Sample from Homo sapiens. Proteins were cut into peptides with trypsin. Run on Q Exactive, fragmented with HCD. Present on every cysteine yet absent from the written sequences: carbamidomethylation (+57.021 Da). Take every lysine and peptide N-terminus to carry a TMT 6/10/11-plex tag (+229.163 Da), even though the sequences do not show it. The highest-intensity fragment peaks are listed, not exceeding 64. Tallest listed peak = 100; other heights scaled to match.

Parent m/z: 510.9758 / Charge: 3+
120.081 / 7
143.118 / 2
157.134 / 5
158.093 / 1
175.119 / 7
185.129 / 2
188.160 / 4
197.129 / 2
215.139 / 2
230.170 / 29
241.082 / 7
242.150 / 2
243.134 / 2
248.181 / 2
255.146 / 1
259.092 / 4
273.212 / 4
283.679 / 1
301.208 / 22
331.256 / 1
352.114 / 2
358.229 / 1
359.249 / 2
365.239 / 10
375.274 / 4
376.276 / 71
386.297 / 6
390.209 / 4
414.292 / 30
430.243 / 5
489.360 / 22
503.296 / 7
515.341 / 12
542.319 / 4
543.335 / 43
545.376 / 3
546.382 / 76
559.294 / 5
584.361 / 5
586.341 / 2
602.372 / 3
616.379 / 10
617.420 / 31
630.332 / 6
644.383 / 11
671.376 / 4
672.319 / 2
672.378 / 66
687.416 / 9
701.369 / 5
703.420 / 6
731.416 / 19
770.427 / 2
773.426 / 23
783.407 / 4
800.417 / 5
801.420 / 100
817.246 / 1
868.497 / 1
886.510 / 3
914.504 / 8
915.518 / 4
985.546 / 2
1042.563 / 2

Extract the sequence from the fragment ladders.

The neutral mass calculated from the precursor m/z 510.9758 and charge 3+ is 1529.906 Da.

Start at 19.018 (water plus a proton) and follow the y series from the C-terminus:
y1 376.276: +357.258 = K(+229.16)
y2 489.360: +113.084 = L/I
y3 546.382: +57.022 = G
y4 617.420: +71.038 = A
Gap from the last y ion to MH+: 913.49 = an open gap

Here is the b series, read from the N-terminus and starting from a proton (1.007):
b1 301.208: +300.201 = A with the terminal +229.16
b2 414.292: +113.084 = L/I
b3 543.335: +129.043 = E
b4 672.378: +129.043 = E
b5 801.420: +129.042 = E
b6 914.504: +113.084 = L/I
b7 985.546: +71.042 = A
b8 1042.563: +57.017 = G
What remains between the final b ion and the whole peptide (MH+, less water)? 470.34 = possibly K(+229.16) + L/I (order not shown)

The peptide that matches is ALEEELAGLK, with a calculated mass of 1529.907 Da. Caveat: nothing in these steps tells L from I.

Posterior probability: 0.99
Ion assignments:
376.276,y1
489.360,y2
546.382,y3
617.420,y4
301.208,b1
414.292,b2
543.335,b3
672.378,b4
801.420,b5
914.504,b6
985.546,b7
1042.563,b8
359.249,y1-NH3
783.407,b5-H2O
273.212,a1
386.297,a2
515.341,a3
644.383,a4
773.426,a5
886.510,a6
157.134,int(LA-CO)
185.129,int(LA)
215.139,int(LE-CO)
241.082,int(EE-H2O)
242.150,int(LAG)
243.134,int(LE)
259.092,int(EE)
230.170,tag ion